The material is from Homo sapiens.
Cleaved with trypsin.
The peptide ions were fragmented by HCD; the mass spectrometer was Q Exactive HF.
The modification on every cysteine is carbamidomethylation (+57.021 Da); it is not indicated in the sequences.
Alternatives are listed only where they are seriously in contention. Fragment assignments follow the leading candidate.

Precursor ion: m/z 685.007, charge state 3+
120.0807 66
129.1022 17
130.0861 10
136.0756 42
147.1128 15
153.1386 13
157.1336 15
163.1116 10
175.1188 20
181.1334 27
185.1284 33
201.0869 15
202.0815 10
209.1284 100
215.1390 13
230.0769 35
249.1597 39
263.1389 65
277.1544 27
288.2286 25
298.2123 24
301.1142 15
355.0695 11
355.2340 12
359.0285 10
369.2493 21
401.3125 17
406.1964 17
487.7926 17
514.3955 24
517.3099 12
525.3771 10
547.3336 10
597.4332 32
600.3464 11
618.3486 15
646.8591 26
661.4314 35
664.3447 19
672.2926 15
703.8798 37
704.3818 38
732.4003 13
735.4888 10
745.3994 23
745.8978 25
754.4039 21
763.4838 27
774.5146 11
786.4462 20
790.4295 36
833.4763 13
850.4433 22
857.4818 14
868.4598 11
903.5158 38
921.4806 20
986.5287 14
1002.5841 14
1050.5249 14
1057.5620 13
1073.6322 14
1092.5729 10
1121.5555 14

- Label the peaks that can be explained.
  y1 +R (175.1188), y4 +TQL (517.3099), y5 +M[Oxidation] (664.3447), y7 +SV (850.4433), y8 +A (921.4806), y9 +E (1050.5249), y10 +A (1121.5555), b2 +ND (230.0769), b3 +A (301.1142), b7 (672.2926), y5-64 (600.3464), y6-18 (745.3994), y7-64 (786.4462), y8-64 (857.4818), y9-64 (986.5287), y10-64 (1057.5620), a2 (202.0815), imm F (120.0807)

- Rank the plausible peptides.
  - NDATAQAFLAEASVM[Oxidation]TQLR (prob. 99%)
Further peaks fit a co-eluting peptide: ALLAVIGADSVTLK [z=2] - y1 (147.1128), b2 (185.1284), b3 (298.2123), b4 (369.2493), y8 (790.4295), y9 (903.5158), y10 (1002.5841)